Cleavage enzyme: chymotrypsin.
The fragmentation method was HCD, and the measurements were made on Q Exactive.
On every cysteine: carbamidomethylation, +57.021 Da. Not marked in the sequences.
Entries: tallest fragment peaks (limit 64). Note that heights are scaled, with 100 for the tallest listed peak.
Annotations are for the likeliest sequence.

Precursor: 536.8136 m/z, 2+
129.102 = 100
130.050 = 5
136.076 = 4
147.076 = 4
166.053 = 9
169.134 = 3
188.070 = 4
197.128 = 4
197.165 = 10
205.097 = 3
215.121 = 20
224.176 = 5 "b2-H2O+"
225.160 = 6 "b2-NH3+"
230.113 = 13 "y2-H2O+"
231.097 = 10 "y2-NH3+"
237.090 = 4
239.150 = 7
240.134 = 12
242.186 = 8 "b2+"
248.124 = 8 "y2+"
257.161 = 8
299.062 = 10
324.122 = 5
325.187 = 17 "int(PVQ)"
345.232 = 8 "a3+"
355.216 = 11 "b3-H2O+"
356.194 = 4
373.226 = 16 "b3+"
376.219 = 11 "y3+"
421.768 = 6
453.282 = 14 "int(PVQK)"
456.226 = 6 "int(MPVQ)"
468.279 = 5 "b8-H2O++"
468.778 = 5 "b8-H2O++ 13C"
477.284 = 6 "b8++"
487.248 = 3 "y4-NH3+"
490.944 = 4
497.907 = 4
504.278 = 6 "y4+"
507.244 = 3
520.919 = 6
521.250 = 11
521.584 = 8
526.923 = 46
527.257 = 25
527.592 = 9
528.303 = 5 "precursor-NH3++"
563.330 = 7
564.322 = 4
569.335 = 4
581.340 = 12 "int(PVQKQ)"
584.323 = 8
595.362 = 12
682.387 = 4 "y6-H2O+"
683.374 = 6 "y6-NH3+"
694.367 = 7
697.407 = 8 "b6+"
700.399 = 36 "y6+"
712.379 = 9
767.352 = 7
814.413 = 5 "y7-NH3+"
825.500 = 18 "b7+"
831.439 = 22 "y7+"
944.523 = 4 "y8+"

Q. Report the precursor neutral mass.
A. Neutral mass = 2 × (m/z − 1.00728) = 1071.613 Da.

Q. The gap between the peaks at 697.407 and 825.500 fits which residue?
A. A gap of 128.093 fits lysine (K), residue mass 128.095.

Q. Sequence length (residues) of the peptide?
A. 9 residues in total.

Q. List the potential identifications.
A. KIMPVQKQT (very high)

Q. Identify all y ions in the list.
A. y2, y3, y4, y6, y7 and y8.

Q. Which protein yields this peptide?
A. Small ribosomal subunit protein uS5 (RPS2, P15880), residues 108 to 116.

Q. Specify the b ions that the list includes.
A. b2, b3, b6, b7 and b8.